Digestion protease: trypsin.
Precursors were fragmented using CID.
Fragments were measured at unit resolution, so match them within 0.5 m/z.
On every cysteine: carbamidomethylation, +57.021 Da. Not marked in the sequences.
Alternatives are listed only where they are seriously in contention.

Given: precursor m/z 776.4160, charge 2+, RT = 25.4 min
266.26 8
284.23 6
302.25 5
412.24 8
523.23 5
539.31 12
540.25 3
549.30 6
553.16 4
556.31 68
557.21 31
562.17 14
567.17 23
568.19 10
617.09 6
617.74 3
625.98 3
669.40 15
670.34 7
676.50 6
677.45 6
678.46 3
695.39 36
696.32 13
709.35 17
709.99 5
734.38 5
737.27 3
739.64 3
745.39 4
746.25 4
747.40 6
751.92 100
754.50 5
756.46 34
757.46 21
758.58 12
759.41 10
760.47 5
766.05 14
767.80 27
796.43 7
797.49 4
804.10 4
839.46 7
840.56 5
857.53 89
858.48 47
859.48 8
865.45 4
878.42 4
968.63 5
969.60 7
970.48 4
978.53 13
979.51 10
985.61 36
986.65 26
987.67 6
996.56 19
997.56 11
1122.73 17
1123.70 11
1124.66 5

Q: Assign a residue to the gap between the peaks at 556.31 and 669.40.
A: The distance between the peaks is 113.09, which fits the residue mass of leucine or isoleucine (L/I), 113.08.

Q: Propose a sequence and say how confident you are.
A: [Acetyl]-SATQHKTSLPQGVR, probability 99%

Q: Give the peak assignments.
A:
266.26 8 none
284.23 6 b3-H2O
302.25 5 b3
412.24 8 b4-H2O
523.23 5 none
539.31 12 a5 or y5-NH3
540.25 3 none
549.30 6 b5-H2O
553.16 4 none
556.31 68 y5
557.21 31 y5 M+1
562.17 14 y10++
567.17 23 b5
568.19 10 b5 M+1
617.09 6 none
617.74 3 none
625.98 3 y11++
669.40 15 y6
670.34 7 y6 M+1
676.50 6 y12++
677.45 6 none
678.46 3 none
695.39 36 b6
696.32 13 b6 M+1
709.35 17 none
709.99 5 none
734.38 5 none
737.27 3 none
739.64 3 none
745.39 4 none
746.25 4 none
747.40 6 none
751.92 100 none
754.50 5 none
756.46 34 y7
757.46 21 y7 M+1
758.58 12 none
759.41 10 none
760.47 5 none
766.05 14 none
767.80 27 none
796.43 7 b7
797.49 4 b7 M+1
804.10 4 none
839.46 7 y8-H2O
840.56 5 none
857.53 89 y8
858.48 47 y8 M+1
859.48 8 none
865.45 4 b8-H2O
878.42 4 none
968.63 5 none
969.60 7 none
970.48 4 none
978.53 13 b9-H2O
979.51 10 none
985.61 36 y9
986.65 26 y9 M+1
987.67 6 none
996.56 19 b9
997.56 11 b9 M+1
1122.73 17 y10
1123.70 11 y10 M+1
1124.66 5 none

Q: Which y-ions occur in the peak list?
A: y5, y6, y7, y8, y9, y10, y11 and y12.